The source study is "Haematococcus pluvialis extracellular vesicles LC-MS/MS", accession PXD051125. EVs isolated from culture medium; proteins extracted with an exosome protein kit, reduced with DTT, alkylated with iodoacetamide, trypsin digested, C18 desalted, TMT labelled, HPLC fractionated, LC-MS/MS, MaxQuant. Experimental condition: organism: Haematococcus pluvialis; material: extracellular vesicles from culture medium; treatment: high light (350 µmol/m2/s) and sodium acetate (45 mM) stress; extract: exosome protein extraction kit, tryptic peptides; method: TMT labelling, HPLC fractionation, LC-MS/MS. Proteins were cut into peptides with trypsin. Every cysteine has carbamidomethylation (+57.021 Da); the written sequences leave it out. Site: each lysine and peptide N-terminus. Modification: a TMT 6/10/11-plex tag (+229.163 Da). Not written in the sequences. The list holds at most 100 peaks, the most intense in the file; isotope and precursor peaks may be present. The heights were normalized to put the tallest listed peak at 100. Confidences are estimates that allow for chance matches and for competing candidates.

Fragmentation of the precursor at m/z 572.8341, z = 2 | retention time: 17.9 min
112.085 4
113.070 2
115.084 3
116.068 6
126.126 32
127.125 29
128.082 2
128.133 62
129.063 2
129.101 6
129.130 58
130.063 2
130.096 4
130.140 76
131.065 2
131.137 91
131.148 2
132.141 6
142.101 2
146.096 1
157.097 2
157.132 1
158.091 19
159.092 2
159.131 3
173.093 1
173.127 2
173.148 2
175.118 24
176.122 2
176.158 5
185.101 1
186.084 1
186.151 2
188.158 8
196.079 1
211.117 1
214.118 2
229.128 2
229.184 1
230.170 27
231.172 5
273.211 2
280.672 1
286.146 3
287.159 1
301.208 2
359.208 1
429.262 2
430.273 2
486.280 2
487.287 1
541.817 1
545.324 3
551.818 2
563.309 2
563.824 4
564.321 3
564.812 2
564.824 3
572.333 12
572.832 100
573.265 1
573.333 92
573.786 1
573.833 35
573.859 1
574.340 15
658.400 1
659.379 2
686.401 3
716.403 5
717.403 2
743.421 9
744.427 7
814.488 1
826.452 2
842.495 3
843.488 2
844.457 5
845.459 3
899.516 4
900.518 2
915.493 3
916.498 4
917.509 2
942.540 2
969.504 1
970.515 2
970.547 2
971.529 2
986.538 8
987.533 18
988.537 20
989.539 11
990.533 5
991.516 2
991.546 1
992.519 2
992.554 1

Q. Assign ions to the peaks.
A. 175.118 -> y1 +R, 659.379 -> y7, 716.403 -> y8 +G, 844.457 -> y9 +Q, 301.208 -> b1 +A, 429.262 -> b2 +Q, 486.280 -> b3 +G, 686.401 -> b5 +SL, 743.421 -> b6 +G, 842.495 -> b7 +V, 899.516 -> b8 +G, 970.547 -> b9 +A, 158.091 -> y1-NH3, 229.128 -> y2-NH3, 286.146 -> y3-NH3, 826.452 -> y9-H2O, 273.211 -> a1, 658.400 -> a5, 814.488 -> a7, 563.824 -> parent-H2O++, 572.832 -> parent++, 214.118 -> internal GVG, 112.085 -> immonium R-NH3, 230.170 -> tag ion, 126.126 -> reporter ion, 127.125 -> reporter ion, 128.133 -> reporter ion, 129.130 -> reporter ion, 130.140 -> reporter ion, 131.137 -> reporter ion, 131.148 -> reporter ion, 132.141 -> reporter ion M+1, 176.122 -> y1 M+1, 231.172 -> tag ion M+1, 487.287 -> b3 M+1, 564.321 -> parent-H2O++ M+1, 564.824 -> parent-H2O++ M+2, 573.333 -> parent++ M+1, 573.833 -> parent++ M+2, 574.340 -> parent++ M+3, 717.403 -> y8 M+1, 744.427 -> b6 M+1, 845.459 -> y9 M+1, 900.518 -> b8 M+1

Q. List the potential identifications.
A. AQGSLGVGAR
Estimated probability: 99%
Close rivals: none found

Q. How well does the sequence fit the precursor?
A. The calculated m/z equals 572.8354; accordingly, the error equals -2.3 ppm.